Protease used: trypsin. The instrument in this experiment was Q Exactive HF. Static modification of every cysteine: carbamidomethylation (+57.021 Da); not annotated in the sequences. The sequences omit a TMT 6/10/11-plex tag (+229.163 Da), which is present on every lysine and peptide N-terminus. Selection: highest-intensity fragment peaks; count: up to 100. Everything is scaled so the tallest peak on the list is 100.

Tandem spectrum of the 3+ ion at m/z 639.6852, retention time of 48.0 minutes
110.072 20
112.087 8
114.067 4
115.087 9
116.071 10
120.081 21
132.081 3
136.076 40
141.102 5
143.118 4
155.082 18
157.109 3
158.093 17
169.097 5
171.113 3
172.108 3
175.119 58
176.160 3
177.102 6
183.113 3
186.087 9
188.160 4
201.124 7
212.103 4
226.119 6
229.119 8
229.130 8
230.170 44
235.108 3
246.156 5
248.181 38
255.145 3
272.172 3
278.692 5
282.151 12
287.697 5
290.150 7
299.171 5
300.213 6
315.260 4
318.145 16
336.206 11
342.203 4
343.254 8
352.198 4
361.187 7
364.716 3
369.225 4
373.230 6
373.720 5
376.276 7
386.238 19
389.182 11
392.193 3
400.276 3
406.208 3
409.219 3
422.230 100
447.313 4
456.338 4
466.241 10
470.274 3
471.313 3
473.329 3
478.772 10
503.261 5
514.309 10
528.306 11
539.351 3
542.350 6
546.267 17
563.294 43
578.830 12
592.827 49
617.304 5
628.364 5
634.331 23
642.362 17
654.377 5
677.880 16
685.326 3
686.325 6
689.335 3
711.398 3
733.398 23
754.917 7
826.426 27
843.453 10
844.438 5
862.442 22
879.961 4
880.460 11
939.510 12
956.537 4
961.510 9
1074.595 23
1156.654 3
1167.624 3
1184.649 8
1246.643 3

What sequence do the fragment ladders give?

Neutral precursor mass: 1916.034 Da, from m/z 639.6852 at charge 3+.

y series | from C-terminus | start H2O + H+ (19.018):
y1 175.119: +156.101 = R
y2 246.156: +71.037 = A
y3 409.219: +163.063 = Y
y4 466.241: +57.022 = G
y5 563.294: +97.053 = P
y6 634.331: +71.037 = A
y7 733.398: +99.067 = V
y8 862.442: +129.044 = E
y9 961.510: +99.068 = V
y10 1074.595: +113.085 = L/I
y12 1246.643: +172.048 = a gap that may be D + G (this step gives no order)
Spacing between the final y ion and MH+: 670.40 = an unresolved gap

We read the b series from the N-terminus, starting from a proton (1.007):
b1 343.254: +342.247 = L/I with the terminal +229.16
b2 400.276: +57.022 = G
b? 843.453: +443.177 = an unresolved gap
b? 956.537: +113.084 = L/I
b? 1184.649: +228.112 = a gap that may be D + L/I, or E + V, or M + P (this step gives no order)

Between the cleavages of b 400.276 and y 1246.643, by the precursor mass: 271.13 = a gap that may be D + R (this step gives no order)

Together the steps give LG<271.13><172.048>LVEVAPGYAR, with each open stretch written as its mass. I and L are not distinguished.

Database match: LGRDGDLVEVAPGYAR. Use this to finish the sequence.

- RD: calculated 271.128, observed 271.13
- GD: calculated 172.048, observed 172.048
The whole peptide comes to 1916.032 Da, against 1916.034 measured.

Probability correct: 99%
Peak labels: y1 at 175.119, y2 at 246.156, y3 at 409.219, y4 at 466.241, y5 at 563.294, y5^2+ at 282.151, y6 at 634.331, y7 at 733.398, y8 at 862.442, y9 at 961.510, y10 at 1074.595, y12 at 1246.643, b1 at 343.254, b2 at 400.276, b3^2+ at 278.692, b4^2+ at 336.206, b5^2+ at 364.716, b6 at 843.453, b6^2+ at 422.230, b7 at 956.537, b7^2+ at 478.772, b8^2+ at 528.306, b9 at 1184.649, b9^2+ at 592.827, b10^2+ at 642.362, b11^2+ at 677.880, b13^2+ at 754.917, y1-H2O at 157.109, y1-NH3 at 158.093, y2-NH3 at 229.130, y3-NH3 at 392.193, y5-NH3 at 546.267, y6-NH3 at 617.304, y8-H2O at 844.438, b3-NH3 at 539.351, b4-NH3 at 654.377, b5-NH3 at 711.398, b6-NH3 at 826.426, b7-NH3 at 939.510, b9-NH3 at 1167.624, a1 at 315.260, a9 at 1156.654, internal-AP-CO at 141.102, internal-VA-CO at 143.118, internal-PG at 155.082, internal-AP at 169.097, internal-VA at 171.113, internal-DL-CO at 201.124, internal-APG at 226.119, internal-DL at 229.119, internal-YA at 235.108, internal-PGY at 318.145, internal-LVE at 342.203, internal-APGY at 389.182, imm R-NH3 at 112.087, imm Y at 136.076, cleaved tag at 230.170